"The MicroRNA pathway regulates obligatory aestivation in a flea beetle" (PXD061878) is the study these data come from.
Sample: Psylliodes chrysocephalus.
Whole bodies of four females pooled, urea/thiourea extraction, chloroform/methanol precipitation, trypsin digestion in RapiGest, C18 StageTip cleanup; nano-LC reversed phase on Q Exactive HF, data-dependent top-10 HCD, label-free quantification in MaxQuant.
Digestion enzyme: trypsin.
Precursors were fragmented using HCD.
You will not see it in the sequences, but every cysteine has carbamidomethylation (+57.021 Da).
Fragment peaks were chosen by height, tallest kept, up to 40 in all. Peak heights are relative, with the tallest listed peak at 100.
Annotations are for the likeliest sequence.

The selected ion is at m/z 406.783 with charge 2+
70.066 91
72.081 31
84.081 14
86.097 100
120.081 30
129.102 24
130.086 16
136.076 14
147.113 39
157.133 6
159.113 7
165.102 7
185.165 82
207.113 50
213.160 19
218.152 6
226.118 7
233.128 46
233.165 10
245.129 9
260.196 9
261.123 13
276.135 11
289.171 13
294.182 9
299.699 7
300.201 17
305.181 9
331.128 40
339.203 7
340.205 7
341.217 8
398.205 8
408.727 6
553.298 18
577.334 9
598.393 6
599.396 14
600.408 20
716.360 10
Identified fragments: 147.113 (y1), 260.196 (y2), 600.408 (y6), 213.160 (b2), 129.102 (y1-H2O), 130.086 (y1-NH3), 185.165 (a2), 341.217 (internal VAIG), 72.081 (imm(V)), 84.081 (imm(K-NH3)), 86.097 (imm(L/I))
Sequences that fit: {"IVAIGVIK": "90%"}
Formula: C39H73N9O9; Share of listed intensity explained: 43%; Bond coverage: 3 of 7; Protein: Exportin-2 (PSYICH_LOCUS1093, A0A9P0CFQ9); Residues whose order the peaks leave open: I1-V2, A3-V6